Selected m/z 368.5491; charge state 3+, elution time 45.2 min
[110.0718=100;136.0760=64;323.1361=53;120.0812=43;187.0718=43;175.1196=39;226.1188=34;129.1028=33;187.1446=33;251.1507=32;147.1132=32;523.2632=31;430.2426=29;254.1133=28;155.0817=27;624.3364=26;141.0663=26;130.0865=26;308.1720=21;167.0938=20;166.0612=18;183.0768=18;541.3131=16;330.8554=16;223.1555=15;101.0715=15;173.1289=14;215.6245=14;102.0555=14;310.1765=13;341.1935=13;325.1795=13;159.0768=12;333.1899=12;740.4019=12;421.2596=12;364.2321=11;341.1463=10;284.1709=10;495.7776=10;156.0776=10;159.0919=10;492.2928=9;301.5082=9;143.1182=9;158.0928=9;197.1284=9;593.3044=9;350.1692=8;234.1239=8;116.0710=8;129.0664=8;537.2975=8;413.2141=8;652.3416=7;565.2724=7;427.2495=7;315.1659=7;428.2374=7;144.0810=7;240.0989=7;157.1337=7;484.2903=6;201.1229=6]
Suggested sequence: IHLAQSLH(+57.02)K (moderate)
Observed mass: 1102.625 Da
Interpreted peaks:
* 147.1132 = y1
* 341.1935 = y2
* 541.3131 = y4
* 740.4019 = y6
* 427.2495 = y7++
* 495.7776 = y8++
* 330.8554 = y8+++
* 251.1507 = b2
* 364.2321 = b3
* 129.1028 = y1-H2O
* 130.0865 = y1-NH3
* 652.3416 = y5-NH3
* 223.1555 = a2
* 523.2632 = internal-QSLH(+57.02)
* 101.0715 = imm(Q)
* 110.0718 = imm(H)

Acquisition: Proteins were subjected to digestion with trypsin. Peptides were fragmented with HCD and the spectra were recorded on Q Exactive.